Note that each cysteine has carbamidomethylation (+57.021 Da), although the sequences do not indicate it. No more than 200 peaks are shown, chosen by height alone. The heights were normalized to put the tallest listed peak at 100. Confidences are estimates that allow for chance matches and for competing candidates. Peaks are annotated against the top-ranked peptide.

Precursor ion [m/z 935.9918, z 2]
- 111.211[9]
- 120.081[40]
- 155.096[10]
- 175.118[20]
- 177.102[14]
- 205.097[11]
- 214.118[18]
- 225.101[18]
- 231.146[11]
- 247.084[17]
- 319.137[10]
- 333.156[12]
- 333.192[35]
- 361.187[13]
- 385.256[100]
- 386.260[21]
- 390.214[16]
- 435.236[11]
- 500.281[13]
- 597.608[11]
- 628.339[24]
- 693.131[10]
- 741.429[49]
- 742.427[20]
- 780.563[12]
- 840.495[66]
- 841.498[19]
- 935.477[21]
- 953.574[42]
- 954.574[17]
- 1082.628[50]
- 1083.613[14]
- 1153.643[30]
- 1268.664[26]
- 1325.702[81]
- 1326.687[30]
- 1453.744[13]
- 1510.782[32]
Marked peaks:
175.118	y1
385.256	y3
500.281	y4
628.339	y5
741.429	y6
840.495	y7
953.574	y8
1082.628	y9
1153.643	y10
1325.702	y12
1510.782	y14
214.118	b3
361.187	b4
333.192	a4
177.102	internal GF-CO
205.097	internal GF
319.137	internal GGFG
333.156	internal FGQ
120.081	immonium F
386.260	y3 iso1
742.427	y6 iso1
841.498	y7 iso1
954.574	y8 iso1
Hits:
* VGGFGQGDAEIVLQDPLR: high, 99%
Modified residues: none | Molecular formula: C82H131N23O27 | Share of listed intensity explained: 76% | Bonds covered: 12 of 17 | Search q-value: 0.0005 | Source protein: Cytochrome f (petA, Q6YXL3) | Protein's organism: Physcomitrium patens | Observed mass: 1869.969 Da | Residues whose order the peaks leave open: V1-G3, G5-Q6, G7-D8, P16-L17

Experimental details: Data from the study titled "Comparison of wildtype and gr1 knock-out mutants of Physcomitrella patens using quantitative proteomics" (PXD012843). This one is from Physcomitrium patens. The protease used was trypsin. Mass spectrometer Q Exactive, fragmentation HCD.